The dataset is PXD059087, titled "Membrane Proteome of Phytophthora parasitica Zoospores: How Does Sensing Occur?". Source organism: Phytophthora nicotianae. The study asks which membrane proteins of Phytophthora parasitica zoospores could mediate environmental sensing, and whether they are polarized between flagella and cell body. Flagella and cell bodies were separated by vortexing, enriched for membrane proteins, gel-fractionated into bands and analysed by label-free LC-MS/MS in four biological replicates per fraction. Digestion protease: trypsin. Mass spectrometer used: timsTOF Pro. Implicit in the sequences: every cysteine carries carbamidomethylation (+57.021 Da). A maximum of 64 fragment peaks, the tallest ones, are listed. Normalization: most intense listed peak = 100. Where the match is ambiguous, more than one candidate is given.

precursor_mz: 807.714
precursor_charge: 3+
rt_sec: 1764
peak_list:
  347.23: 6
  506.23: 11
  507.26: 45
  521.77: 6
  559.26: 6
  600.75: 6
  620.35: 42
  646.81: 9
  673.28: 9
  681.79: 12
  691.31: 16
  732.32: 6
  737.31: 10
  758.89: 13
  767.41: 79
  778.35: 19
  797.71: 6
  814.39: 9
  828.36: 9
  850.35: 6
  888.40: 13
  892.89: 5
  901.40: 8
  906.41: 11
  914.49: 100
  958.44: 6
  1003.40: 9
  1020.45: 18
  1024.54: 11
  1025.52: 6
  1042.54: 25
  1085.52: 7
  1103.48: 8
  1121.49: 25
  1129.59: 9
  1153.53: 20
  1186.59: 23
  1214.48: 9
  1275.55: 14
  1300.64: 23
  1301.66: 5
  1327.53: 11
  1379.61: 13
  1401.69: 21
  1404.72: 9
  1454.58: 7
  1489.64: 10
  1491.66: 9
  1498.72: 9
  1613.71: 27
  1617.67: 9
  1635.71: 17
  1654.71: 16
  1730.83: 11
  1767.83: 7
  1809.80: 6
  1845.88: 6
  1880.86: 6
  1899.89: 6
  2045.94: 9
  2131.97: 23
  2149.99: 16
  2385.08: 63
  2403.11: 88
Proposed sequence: GTLSM[+15.9949]ANSGANTNGSQFFICTVK, 0.99
PTMs: oxidation on M5
Formula: C101H161N29O36S2
Calculated mass: 2420.1100 Da
Protein: Peptidyl-prolyl cis-trans isomerase (CyPB, D7F1I0)
Observed mass: 2420.120 Da
Peak labels:
y3: 347.23
b5: 506.23
y4: 507.26
y8 2+: 521.77
b6-H2O: 559.26
y5: 620.35
b7: 691.31
y6: 767.41
b8: 778.35
b10-H2O: 888.40
b10: 906.41
y7: 914.49
y18 2+: 958.44
b11-NH3: 1003.40
b11: 1020.45
y8-H2O: 1024.54
y8-NH3: 1025.52
y8: 1042.54
b12-H2O: 1103.48
b12: 1121.49
y9: 1129.59
y10: 1186.59
b14-NH3: 1275.55
y11: 1300.64
b15: 1379.61
y12: 1401.69
b16-H2O: 1489.64
y13-NH3: 1498.72
b17: 1654.71
y16: 1730.83
y19-NH3: 2045.94
y20-H2O: 2131.97
y20: 2149.99